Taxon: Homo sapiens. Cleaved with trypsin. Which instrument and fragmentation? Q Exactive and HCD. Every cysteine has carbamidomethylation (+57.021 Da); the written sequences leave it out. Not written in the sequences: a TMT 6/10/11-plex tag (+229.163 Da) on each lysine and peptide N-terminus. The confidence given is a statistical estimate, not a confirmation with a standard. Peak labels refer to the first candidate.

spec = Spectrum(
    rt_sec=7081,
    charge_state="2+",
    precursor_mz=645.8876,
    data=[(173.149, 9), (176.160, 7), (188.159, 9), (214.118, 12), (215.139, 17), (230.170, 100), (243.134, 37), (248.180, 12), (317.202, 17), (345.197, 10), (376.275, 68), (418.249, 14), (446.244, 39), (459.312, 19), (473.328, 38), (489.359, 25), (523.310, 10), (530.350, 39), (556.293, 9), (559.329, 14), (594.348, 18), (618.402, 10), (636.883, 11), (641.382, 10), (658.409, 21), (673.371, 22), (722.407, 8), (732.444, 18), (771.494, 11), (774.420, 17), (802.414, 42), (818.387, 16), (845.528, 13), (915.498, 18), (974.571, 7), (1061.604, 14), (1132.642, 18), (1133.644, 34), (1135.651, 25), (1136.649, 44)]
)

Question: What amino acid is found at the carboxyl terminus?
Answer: Lysine (K)

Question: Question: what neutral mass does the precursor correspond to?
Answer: 1289.761 Da, calculated as (m/z − 1.00728) × 2.

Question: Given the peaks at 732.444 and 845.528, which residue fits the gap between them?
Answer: Subtraction gives 113.084, which matches the residue mass of leucine or isoleucine (L/I) (113.084).

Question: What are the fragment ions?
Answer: 376.28 = y1 +K | 489.36 = y2 +I | 618.40 = y3 +E | 732.44 = y4 +N | 845.53 = y5 +L | 974.57 = y6 +E | 317.20 = b1 +S | 446.24 = b2 +E | 559.33 = b3 +L | 673.37 = b4 +N | 802.41 = b5 +E | 915.50 = b6 +I | 418.25 = a2 | 774.42 = a5 | 636.88 = prec-H2O²⁺ | 230.17 = intact tag

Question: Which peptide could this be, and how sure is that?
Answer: SELNEIK 0.99

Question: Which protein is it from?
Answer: Peptidyl-prolyl cis-trans isomerase G (PPIG, Q13427), residues 386 to 392.